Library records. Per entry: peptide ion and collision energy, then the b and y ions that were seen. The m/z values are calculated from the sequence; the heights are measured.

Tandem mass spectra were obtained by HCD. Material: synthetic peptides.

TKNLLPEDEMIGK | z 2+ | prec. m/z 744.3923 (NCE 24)
204.1343 939 y2
230.1499 1990 b2
344.1928 839 b3
457.2769 1588 b4
570.3610 4751 b5
577.3014 760 y5
918.4237 10000 y8
1031.5078 2216 y9
1144.5918 1098 y10
1258.6348 3516 y11

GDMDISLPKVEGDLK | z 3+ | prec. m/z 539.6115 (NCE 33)
147.1128 3057 y1
173.0557 2183 b2
260.1969 7856 y2
304.0962 426 b3
375.2238 95 y3
394.7292 465 y7++
419.1231 1025 b4
432.2453 1240 y4
443.2556 5894 y8++
499.7977 1256 y9++
532.2072 90 b5
543.3137 2524 y10++
561.2878 1443 y5
599.8557 2639 y11++
657.3692 4514 y12++
660.3563 2732 y6
722.8894 1632 y13++
788.4512 1281 y7
885.5040 10000 y8
998.5881 768 y9
1085.6201 1910 y10
1185.5820 460 b11
1313.7311 84 y12

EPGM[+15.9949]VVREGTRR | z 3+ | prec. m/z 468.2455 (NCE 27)
175.1190 3468 y1
216.6375 153 y3++
227.1026 395 b2
245.1482 10000 y4++
309.6695 450 y5++
387.7201 2833 y6++
431.1595 153 b4
437.2543 5079 y7++
486.7885 4625 y8++
489.2892 336 y4
560.3062 1021 y9++
588.8170 7782 y10++
614.8088 2749 b11++
618.3318 344 y5
637.3433 1953 y11++
785.3975 199 b7
914.4400 446 b8

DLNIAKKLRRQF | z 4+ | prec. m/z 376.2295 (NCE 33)
166.0863 1646 y1
229.1183 292 b2
283.1802 40 y6+++
294.1448 42 y2
325.8785 65 y7+++
343.1612 133 b3
349.5576 459 y8+++
360.2192 686 y5++
387.2523 659 y9+++
424.2667 1631 y6++
425.2666 1192 y10+++
462.9612 134 y11+++
488.3141 1904 y7++
523.8327 10000 y8++
580.3748 2294 y9++
637.3962 1448 y10++
719.4311 162 y5

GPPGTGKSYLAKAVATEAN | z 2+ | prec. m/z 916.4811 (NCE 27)
133.0608 509 y1
155.0815 4043 b2
204.0979 1329 y2
252.1343 778 b3
309.1557 530 b4
333.1405 627 y3
410.2034 1296 b5
434.1881 1636 y4
467.2249 909 b6
505.2253 2212 y5
579.3193 365 b12++
595.3198 2050 b7
604.2937 804 y6
614.8379 1803 b13++
664.3721 3054 b14++
675.3308 889 y7
682.3519 626 b8
699.8906 2727 b15++
750.4145 2778 b16++
803.4258 972 y8
814.9358 7373 b17++
839.4440 1776 y17++
845.4152 893 b9
850.4543 10000 b18++
874.4629 1026 y9
887.9703 1259 y18++
958.4993 2201 b10
987.5469 628 y10
1029.5364 2822 b11
1150.6102 482 y11
1157.6313 1741 b12
1228.6685 1670 b13
1237.6423 1279 y12
1327.7368 3599 b14
1365.7373 289 y13
1398.7739 1738 b15
1422.7587 780 y14
1499.8217 324 b16
1523.8064 259 y15
1580.8279 523 y16
1677.8806 1937 y17